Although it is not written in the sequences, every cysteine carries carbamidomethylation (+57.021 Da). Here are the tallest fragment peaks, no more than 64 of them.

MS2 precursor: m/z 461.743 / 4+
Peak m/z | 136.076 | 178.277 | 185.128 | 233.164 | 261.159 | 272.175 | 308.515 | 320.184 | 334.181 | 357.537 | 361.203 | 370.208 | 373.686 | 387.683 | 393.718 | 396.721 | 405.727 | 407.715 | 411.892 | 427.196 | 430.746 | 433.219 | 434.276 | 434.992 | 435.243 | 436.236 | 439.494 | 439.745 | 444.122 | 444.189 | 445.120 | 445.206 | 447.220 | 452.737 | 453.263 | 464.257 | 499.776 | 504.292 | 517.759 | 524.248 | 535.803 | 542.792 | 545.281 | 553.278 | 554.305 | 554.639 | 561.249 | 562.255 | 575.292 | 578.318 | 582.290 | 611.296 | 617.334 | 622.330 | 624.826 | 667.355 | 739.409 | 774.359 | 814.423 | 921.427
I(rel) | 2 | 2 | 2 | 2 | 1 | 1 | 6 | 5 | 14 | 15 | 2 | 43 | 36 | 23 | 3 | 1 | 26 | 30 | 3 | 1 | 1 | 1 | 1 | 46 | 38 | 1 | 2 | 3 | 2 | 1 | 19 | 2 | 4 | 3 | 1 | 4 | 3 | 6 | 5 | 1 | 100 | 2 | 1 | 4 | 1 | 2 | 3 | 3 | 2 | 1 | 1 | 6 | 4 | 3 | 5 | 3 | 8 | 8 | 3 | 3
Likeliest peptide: IH[Oxidation]ACLYFIAPTGHSLK (0.35)
Neutral mass: 1842.943 Da
Fragment matches: Y immonium at 136.076 | int(IA) at 185.128 | int(FI-CO) at 233.164 | int(FI) at 261.159 | y9^3 at 308.515 | y10^3 at 357.537 | y7-H2O^2 at 361.203 | y7^2 at 370.208 | b6^2 at 387.683 | y8-H2O^2 at 396.721 | y8^2 at 405.727 | y11^3 at 411.892 | y9-H2O^2 at 453.263 | b8^2 at 517.759 | y10^2 at 535.803 | b9^2 at 553.278 | b5 at 611.296 | y11^2 at 617.334 | y7 at 739.409 | b6 at 774.359 | b7 at 921.427

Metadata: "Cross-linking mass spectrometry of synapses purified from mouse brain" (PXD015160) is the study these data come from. The sample was prepared from Mus musculus. Sample details: material: hippocampal synaptosomes; treatment: DSSO cross-linking. Peptides were generated by digestion with trypsin. MS2 spectra: CID, acquired on LTQ Orbitrap.